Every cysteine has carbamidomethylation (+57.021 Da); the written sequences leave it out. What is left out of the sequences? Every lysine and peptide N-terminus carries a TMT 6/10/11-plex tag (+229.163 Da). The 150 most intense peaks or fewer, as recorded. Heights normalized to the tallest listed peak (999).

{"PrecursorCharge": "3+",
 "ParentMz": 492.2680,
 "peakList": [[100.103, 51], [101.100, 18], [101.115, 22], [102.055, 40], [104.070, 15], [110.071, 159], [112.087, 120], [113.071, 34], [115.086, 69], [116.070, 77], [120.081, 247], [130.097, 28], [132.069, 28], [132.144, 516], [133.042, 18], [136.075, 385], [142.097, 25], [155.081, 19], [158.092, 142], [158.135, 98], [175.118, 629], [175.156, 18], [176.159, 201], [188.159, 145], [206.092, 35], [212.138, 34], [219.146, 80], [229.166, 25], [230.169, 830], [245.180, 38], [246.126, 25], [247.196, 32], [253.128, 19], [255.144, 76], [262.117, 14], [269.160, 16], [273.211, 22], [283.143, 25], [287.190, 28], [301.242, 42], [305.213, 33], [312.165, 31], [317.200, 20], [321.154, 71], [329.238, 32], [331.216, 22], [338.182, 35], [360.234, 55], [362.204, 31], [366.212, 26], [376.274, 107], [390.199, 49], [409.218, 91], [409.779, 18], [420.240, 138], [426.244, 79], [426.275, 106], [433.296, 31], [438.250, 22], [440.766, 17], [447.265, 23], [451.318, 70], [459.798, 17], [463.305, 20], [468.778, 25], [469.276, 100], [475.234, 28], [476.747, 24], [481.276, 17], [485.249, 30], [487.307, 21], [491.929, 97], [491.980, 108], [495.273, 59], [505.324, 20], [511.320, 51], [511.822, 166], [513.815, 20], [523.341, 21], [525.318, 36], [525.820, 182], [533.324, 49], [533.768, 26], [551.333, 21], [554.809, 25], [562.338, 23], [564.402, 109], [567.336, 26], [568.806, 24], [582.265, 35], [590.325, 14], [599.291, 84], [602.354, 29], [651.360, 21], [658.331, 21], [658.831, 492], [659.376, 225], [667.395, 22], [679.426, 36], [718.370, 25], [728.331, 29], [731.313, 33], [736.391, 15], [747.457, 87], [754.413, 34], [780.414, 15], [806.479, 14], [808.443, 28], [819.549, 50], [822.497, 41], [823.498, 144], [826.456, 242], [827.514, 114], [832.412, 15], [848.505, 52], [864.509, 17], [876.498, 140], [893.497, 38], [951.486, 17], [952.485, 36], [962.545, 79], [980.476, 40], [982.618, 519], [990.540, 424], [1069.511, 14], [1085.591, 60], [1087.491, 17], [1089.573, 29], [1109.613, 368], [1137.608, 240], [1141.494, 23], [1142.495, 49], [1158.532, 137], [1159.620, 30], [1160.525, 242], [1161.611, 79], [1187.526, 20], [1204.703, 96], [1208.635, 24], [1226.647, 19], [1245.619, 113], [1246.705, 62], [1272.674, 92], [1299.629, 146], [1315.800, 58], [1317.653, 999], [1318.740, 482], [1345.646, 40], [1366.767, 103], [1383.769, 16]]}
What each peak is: 175.118 y1 | 338.182 y2 | 485.249 y3 | 599.291 y4 | 728.331 y5 | 1085.591 y6 | 390.199 b1 | 747.457 b2 | 876.498 b3 | 990.540 b4 | 1137.608 b5 | 158.092 y1-NH3 | 321.154 y2-NH3 | 582.265 y4-NH3 | 362.204 a1 | 848.505 a3 | 962.545 a4 | 1109.613 a5 | 102.055 imm(E) | 112.087 imm(R-NH3) | 120.081 imm(F) | 133.042 imm(C(cam)) | 136.075 imm(Y) | 230.169 cleaved tag
Matches:
1. CKENFYR | 99%
Modifications: only the fixed ones | Error: +1.2 ppm | Share of listed intensity explained: 31% | Backbone bonds with an ion: 6 of 6 | Protein match: Laminin subunit gamma-1 (NEMVEDRAFT_v1g119462, A7SIF3) | Residues: 364-370 | Taxon: Nematostella vectensis | Neutral mass: 1473.782 Da

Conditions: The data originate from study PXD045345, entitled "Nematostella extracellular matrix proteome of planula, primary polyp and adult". Organism: Nematostella vectensis. Experimental condition: material: decellularized mesoglea (extracellular matrix). Proteins were subjected to digestion with trypsin. Mass spectrometer used: Q Exactive.